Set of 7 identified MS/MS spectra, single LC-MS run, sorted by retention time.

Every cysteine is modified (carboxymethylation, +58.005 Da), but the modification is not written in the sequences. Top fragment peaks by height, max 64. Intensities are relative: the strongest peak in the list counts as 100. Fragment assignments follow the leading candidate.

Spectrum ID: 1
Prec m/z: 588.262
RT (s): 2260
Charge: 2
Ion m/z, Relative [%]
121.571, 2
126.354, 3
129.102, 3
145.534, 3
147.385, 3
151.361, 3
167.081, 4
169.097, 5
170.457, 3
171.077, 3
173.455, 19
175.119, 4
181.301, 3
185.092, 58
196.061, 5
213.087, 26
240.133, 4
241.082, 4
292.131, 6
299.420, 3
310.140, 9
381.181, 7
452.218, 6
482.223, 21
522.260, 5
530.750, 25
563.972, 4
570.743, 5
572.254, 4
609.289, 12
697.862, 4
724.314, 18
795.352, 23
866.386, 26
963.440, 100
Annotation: 175.119 -> y1; 866.386 -> y8; 963.440 -> y9; 482.223 -> y9²⁺; 213.087 -> b2; 310.140 -> b3; 196.061 -> b2-NH3; 292.131 -> b3-H2O; 185.092 -> a2
Suggested sequence: [Gln->pyro-Glu]-QTPTEASSSER (85%)
Monoisotopic mass: 1174.5102 Da
Share of listed intensity explained: 59%

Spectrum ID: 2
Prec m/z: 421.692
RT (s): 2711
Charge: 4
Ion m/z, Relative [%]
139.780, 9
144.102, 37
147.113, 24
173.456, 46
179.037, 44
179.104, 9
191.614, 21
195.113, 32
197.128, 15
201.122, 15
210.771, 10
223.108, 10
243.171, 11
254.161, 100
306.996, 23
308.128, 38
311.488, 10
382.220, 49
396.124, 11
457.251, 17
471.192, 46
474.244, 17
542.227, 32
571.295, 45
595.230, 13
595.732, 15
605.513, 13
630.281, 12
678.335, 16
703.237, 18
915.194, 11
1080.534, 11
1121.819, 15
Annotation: 147.113 -> y1; 308.128 -> y2; 471.192 -> y3; 542.227 -> y4; 703.237 -> y5; 595.230 -> y9²⁺; 254.161 -> b2; 382.220 -> b3; 191.614 -> b3²⁺; 396.124 -> int(CAY); 595.732 -> y9²⁺+i
Suggested sequence: RPQLDKDQCAYCK (99%)
Monoisotopic mass: 1682.7392 Da
Share of listed intensity explained: 46%

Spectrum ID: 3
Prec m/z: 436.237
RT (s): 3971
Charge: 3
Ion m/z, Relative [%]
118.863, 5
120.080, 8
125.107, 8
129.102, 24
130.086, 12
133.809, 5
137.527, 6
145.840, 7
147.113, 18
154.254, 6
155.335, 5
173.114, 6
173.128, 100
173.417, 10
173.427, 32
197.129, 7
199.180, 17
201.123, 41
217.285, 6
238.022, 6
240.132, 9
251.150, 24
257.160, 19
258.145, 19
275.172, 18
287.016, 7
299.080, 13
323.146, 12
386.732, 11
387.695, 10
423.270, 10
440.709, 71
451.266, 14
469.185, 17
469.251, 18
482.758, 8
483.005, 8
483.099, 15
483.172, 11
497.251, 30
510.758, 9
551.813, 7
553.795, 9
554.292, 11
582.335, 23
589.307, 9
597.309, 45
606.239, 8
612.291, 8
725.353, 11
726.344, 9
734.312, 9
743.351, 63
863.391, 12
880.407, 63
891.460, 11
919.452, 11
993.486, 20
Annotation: 147.113 -> y1; 275.172 -> y2; 469.251 -> y4; 582.335 -> y5; 743.351 -> y6; 880.407 -> y7; 440.709 -> y7²⁺; 993.486 -> y8; 497.251 -> y8²⁺; 553.795 -> y9²⁺; 597.309 -> y10²⁺; 201.123 -> b2; 129.102 -> y1-H2O; 130.086 -> y1-NH3; 257.160 -> y2-H2O; 258.145 -> y2-NH3; 863.391 -> y7-NH3; 173.128 -> a2; 251.150 -> int(IH); 299.080 -> int(HC); 323.146 -> int(GHQ); 451.266 -> int(SIIH); 469.185 -> int(HCLG); 554.292 -> y9²⁺+i
Suggested sequence: LSIIHCLGHQK (99%)
Monoisotopic mass: 1305.6863 Da
Share of listed intensity explained: 69%

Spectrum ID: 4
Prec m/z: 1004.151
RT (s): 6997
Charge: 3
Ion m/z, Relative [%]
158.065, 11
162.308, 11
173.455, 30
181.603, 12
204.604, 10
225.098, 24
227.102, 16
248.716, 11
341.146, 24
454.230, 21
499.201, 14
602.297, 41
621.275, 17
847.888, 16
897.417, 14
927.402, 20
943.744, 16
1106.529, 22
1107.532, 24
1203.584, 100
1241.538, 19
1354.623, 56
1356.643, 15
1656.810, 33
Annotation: 1106.529 -> y10; 1203.584 -> y11; 602.297 -> y11²⁺; 1656.810 -> y15; 225.098 -> b2; 499.201 -> b4; 927.402 -> b8; 1241.538 -> b11; 621.275 -> b11²⁺; 1354.623 -> b12; 847.888 -> b15²⁺; 227.102 -> int(PE); 341.146 -> int(PEN); 454.230 -> int(IPEN); 1107.532 -> y10+i
Suggested sequence: SHCIAEVEKDAIPENLPPLTADFAEDK (90%)
Monoisotopic mass: 3009.4277 Da
Share of listed intensity explained: 77%

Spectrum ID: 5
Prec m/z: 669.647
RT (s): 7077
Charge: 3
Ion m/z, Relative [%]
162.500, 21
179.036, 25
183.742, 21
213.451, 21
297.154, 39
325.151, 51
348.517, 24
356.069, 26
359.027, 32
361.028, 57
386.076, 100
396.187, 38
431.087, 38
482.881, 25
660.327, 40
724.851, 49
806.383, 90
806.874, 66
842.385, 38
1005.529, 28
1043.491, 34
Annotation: 1043.491 -> y8; 660.327 -> y10²⁺; 724.851 -> y11²⁺; 806.383 -> y12²⁺; 325.151 -> b3; 396.187 -> b4; 297.154 -> a3
Suggested sequence: [Gln->pyro-Glu]-QNVAYEYLCHLEEAKR (90%)
Monoisotopic mass: 2005.9204 Da
Share of listed intensity explained: 40%

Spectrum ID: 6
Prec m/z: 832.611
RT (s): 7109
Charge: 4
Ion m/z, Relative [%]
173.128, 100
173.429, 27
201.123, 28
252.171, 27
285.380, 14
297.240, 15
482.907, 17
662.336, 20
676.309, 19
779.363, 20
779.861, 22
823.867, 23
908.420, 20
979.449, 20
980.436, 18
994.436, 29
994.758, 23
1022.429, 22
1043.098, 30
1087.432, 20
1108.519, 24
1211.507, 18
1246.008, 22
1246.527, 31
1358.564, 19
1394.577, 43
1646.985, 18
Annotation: 979.449 -> y9; 1108.519 -> y10; 676.309 -> y12²⁺; 1087.432 -> y19²⁺; 1246.008 -> y22²⁺; 1043.098 -> y27³⁺; 201.123 -> b2; 908.420 -> b8; 779.861 -> b13²⁺; 173.128 -> a2
Suggested sequence: TVM[Oxidation]ENFVAFVDKCCAADDKEACFAVEGPK (90%)
Monoisotopic mass: 3326.4128 Da
Share of listed intensity explained: 44%

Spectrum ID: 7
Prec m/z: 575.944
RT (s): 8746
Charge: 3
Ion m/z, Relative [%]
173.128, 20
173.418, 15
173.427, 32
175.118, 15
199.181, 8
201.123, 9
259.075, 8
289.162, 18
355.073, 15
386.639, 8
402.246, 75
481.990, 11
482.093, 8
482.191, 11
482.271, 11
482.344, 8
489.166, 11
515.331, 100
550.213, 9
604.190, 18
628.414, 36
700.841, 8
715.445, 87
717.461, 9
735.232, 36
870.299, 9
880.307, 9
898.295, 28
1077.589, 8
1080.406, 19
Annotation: 175.118 -> y1; 289.162 -> y2; 402.246 -> y3; 515.331 -> y4; 628.414 -> y5; 715.445 -> y6; 735.232 -> b6; 898.295 -> b7; 1080.406 -> b9-H2O; 870.299 -> a7; 173.128 -> int(LS-CO); 201.123 -> int(LS); 259.075 -> int(PC); 489.166 -> int(PCTE); 604.190 -> int(PCTED)
Suggested sequence: MPCTEDYLSLILNR (99%)
Monoisotopic mass: 1724.8113 Da
Share of listed intensity explained: 74%

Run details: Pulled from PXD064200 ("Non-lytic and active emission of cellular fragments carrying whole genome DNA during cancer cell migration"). Taxonomy: Mus musculus. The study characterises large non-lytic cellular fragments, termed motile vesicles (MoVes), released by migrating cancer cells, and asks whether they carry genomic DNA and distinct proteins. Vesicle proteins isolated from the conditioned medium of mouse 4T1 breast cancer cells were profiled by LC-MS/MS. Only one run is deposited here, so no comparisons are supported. Digestion: trypsin. For these measurements the instrument was Orbitrap Fusion.